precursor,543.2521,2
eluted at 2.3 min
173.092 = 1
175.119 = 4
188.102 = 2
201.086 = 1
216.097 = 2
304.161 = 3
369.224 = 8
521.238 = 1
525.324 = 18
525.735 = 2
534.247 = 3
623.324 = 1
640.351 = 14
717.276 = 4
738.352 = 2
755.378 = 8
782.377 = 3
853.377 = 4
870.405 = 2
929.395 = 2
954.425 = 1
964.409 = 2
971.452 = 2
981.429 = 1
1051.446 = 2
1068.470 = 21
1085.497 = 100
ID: NTDDDRPPR 99%
Elemental formula: C42H68N16O18 | Calculated mass: 1084.4897 Da | Error: -0.1 ppm | Bonds covered: 7 of 8 | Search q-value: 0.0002 | Neutral mass: 1084.490 Da | Order not fixed by the main ion series: none
Peak assignments: 175.12: y1 | 188.10: a2 | 216.10: b2 | 369.22: y3 | 525.32: y4 | 534.25: p-H2O++ | 623.32: y5-NH3 | 640.35: y5 | 717.28: b6 | 738.35: y6-NH3 | 755.38: y6 | 853.38: y7-NH3 | 870.41: y7 | 954.43: y8-NH3 | 971.45: y8 | 1085.50: p

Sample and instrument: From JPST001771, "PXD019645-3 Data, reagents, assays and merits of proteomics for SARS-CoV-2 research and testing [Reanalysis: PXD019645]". Sample conditions: material: cells. The digestion used trypsin. Which instrument? Orbitrap Fusion Lumos.